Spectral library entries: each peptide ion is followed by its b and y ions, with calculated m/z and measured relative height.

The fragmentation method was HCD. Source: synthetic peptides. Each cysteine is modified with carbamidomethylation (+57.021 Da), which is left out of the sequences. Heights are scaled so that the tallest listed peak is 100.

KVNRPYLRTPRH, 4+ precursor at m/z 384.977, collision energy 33
156.077 <13%> = y1 / 347.198 <1%> = y8 3+ /
376.893 <1%> = b9 3+ / 390.235 <2%> = y6 2+ /
399.232 <1%> = y9 3+ / 409.231 <4%> = y3 /
437.246 <25%> = y10 3+ / 461.277 <1%> = b11 3+ /
470.269 <100%> = y11 3+ / 471.767 <3%> = y7 2+ /
510.278 <3%> = y4 / 520.293 <10%> = y8 2+

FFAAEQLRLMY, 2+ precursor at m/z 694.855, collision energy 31
182.081 <18%> = y1 / 295.144 <67%> = b2 /
313.122 <7%> = y2 / 366.181 <33%> = b3 /
437.218 <5%> = b4 / 482.256 <13%> = b8 2+ /
538.798 <4%> = b9 2+ / 582.307 <17%> = y4 /
695.391 <23%> = y5 / 823.449 <28%> = y6 /
952.492 <40%> = y7 / 963.505 <11%> = b8 /
1023.529 <53%> = y8 / 1076.589 <14%> = b9 /
1094.566 <100%> = y9 / 1207.629 <5%> = b10 /
1241.635 <9%> = y10

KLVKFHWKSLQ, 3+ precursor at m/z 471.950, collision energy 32
147.076 <100%> = y1 / 242.186 <7%> = b2 /
260.160 <11%> = y2 / 341.255 <7%> = b3 /
347.193 <5%> = y3 / 399.716 <10%> = y6 2+ /
470.282 <5%> = b7 2+ / 473.251 <10%> = y7 2+ /
475.287 <21%> = y4 / 534.329 <6%> = b8 2+ /
537.298 <36%> = y8 2+ / 577.845 <12%> = b9 2+ /
586.832 <55%> = y9 2+ / 634.387 <10%> = b10 2+ /
643.374 <64%> = y10 2+ / 661.367 <43%> = y5 /
753.477 <5%> = b6 / 798.426 <23%> = y6 /
939.556 <11%> = b7 / 945.494 <21%> = y7 /
1073.589 <10%> = y8

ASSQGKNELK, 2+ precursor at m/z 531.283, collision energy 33
147.113 <84%> = y1 / 159.076 <40%> = b2 /
260.197 <69%> = y2 / 389.239 <4%> = y3 /
401.688 <4%> = b8 2+ / 408.732 <10%> = y7 2+ /
431.188 <3%> = b5 / 452.248 <100%> = y8 2+ /
495.764 <87%> = y9 2+ / 503.282 <20%> = y4 /
559.283 <6%> = b6 / 631.377 <7%> = y5 /
673.326 <7%> = b7 / 688.399 <91%> = y6 /
802.369 <46%> = b8 / 816.457 <18%> = y7 /
903.489 <44%> = y8 / 915.453 <19%> = b9 /
990.521 <7%> = y9

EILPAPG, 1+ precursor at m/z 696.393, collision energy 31
173.092 <100%> = y2 / 243.134 <21%> = b2 /
244.129 <6%> = y3 / 341.182 <31%> = y4 /
356.218 <6%> = b3 / 454.266 <6%> = y5

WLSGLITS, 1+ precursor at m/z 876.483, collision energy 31
207.098 <15%> = y2 / 300.171 <66%> = b2 /
320.182 <8%> = y3 / 387.203 <25%> = b3 /
444.224 <91%> = b4 / 557.308 <100%> = b5 /
670.392 <29%> = b6 / 771.440 <7%> = b7

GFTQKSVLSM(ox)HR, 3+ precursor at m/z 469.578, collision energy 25
156.593 <1%> = y2 2+ / 175.119 <5%> = y1 /
205.097 <16%> = b2 / 230.110 <7%> = y3 2+ /
273.626 <7%> = y4 2+ / 306.145 <4%> = b3 /
312.178 <6%> = y2 / 325.169 <2%> = b6 2+ /
330.168 <14%> = y5 2+ / 374.703 <3%> = b7 2+ /
379.703 <2%> = y6 2+ / 423.219 <3%> = y7 2+ /
431.245 <1%> = b8 2+ / 434.203 <1%> = b4 /
459.213 <7%> = y3 / 487.266 <16%> = y8 2+ /
546.245 <42%> = y4 / 551.295 <11%> = y9 2+ /
562.298 <2%> = b5 / 601.819 <100%> = y10 2+ /
649.330 <8%> = b6 / 659.329 <22%> = y5 /
748.399 <14%> = b7 / 758.398 <3%> = y6 /
845.430 <7%> = y7 / 861.483 <2%> = b8 /
973.525 <2%> = y8

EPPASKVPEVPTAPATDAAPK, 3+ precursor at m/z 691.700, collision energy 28
147.113 <3%> = y1 / 227.103 <19%> = b2 /
244.166 <15%> = y2 / 315.203 <3%> = y3 /
355.198 <8%> = b7 2+ / 385.706 <39%> = y8 2+ /
386.240 <6%> = y4 / 421.224 <9%> = y9 2+ /
501.267 <3%> = y5 / 517.779 <3%> = b10 2+ /
520.275 <81%> = y11 2+ / 569.809 <3%> = y12 2+ /
602.314 <7%> = y6 / 610.320 <2%> = b6 /
634.330 <1%> = y13 2+ / 652.348 <1%> = b13 2+ /
673.352 <16%> = y7 / 682.856 <4%> = y14 2+ /
709.388 <10%> = b7 / 770.404 <100%> = y8 /
806.441 <1%> = b8 / 839.954 <1%> = y17 2+ /
841.441 <28%> = y9 / 915.468 <2%> = b19 2+ /
923.999 <13%> = y19 2+ / 935.483 <2%> = b9 /
942.489 <21%> = y10 / 1034.552 <11%> = b10 /
1039.542 <54%> = y11 / 1138.610 <2%> = y12 /
1364.706 <12%> = y14

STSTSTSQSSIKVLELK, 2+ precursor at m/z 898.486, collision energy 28
147.113 <46%> = y1 / 189.087 <22%> = b2 /
260.197 <64%> = y2 / 377.167 <7%> = b4 /
389.239 <30%> = y3 / 502.324 <60%> = y4 /
601.392 <27%> = y5 / 666.890 <26%> = y12 2+ /
710.406 <40%> = y13 2+ / 729.487 <37%> = y6 /
760.930 <39%> = y14 2+ / 804.446 <100%> = y15 2+ /
854.970 <10%> = y16 2+ / 929.603 <10%> = y8 /
1016.635 <55%> = y9 / 1144.694 <38%> = y10 /
1231.726 <69%> = y11 / 1294.649 <27%> = b13 /
1332.773 <44%> = y12 / 1407.733 <13%> = b14 /
1419.805 <25%> = y13 / 1536.775 <22%> = b15

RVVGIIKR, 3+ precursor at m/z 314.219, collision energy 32
175.119 <100%> = y1 / 256.177 <31%> = b2 /
303.214 <48%> = y2 / 355.245 <6%> = b3 /
412.267 <79%> = b4 / 416.298 <54%> = y3 /
525.351 <13%> = b5 / 529.382 <4%> = y4 /
586.404 <12%> = y5

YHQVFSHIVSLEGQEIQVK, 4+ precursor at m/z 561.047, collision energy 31
147.113 <31%> = y1 / 244.166 <5%> = y4 2+ /
246.181 <35%> = y2 / 301.130 <67%> = b2 /
371.194 <20%> = b9 3+ / 372.716 <1%> = y6 2+ /
374.240 <32%> = y3 / 401.227 <1%> = y7 2+ /
429.188 <20%> = b3 / 450.212 <74%> = b7 2+ /
487.324 <67%> = y4 / 506.754 <66%> = b8 2+ /
528.257 <11%> = b4 / 556.288 <59%> = b9 2+ /
565.806 <1%> = y10 2+ / 599.804 <91%> = b10 2+ /
616.366 <100%> = y5 / 656.346 <18%> = b11 2+ /
675.325 <4%> = b5 / 720.867 <24%> = b12 2+ /
744.425 <9%> = y6 / 749.378 <14%> = b13 2+ /
762.357 <8%> = b6 / 801.446 <32%> = y7 /
813.407 <6%> = b14 2+ / 877.928 <6%> = b15 2+ /
899.416 <15%> = b7 / 930.489 <4%> = y8 /
1012.500 <9%> = b8 / 1111.568 <9%> = b9 /
1198.600 <5%> = b10